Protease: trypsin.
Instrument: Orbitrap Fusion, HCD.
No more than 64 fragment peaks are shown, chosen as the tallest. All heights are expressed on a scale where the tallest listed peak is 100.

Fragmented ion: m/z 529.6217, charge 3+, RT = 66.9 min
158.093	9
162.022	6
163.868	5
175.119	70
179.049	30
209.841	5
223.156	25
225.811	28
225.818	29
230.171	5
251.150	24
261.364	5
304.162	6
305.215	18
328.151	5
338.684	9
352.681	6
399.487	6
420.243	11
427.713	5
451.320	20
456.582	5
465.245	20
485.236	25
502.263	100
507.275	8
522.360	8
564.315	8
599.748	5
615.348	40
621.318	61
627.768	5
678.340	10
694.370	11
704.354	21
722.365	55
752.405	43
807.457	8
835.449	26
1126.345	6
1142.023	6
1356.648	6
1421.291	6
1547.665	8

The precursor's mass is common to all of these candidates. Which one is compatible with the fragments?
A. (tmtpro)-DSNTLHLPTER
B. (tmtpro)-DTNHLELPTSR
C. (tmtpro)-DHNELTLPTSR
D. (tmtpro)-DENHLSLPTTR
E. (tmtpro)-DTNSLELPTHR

A

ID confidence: 99%
Matched peaks: 158.093 -> y1-NH3, 175.119 -> y1, 223.156 -> int LH-CO, 251.150 -> int LH, 304.162 -> y2, 305.215 -> tag ion, 328.151 -> int PTE, 420.243 -> b1, 485.236 -> y4-NH3, 502.263 -> y4, 507.275 -> b2, 615.348 -> y5, 621.318 -> b3, 694.370 -> a4, 704.354 -> b4-H2O, 722.365 -> b4, 752.405 -> y6, 807.457 -> a5, 835.449 -> b5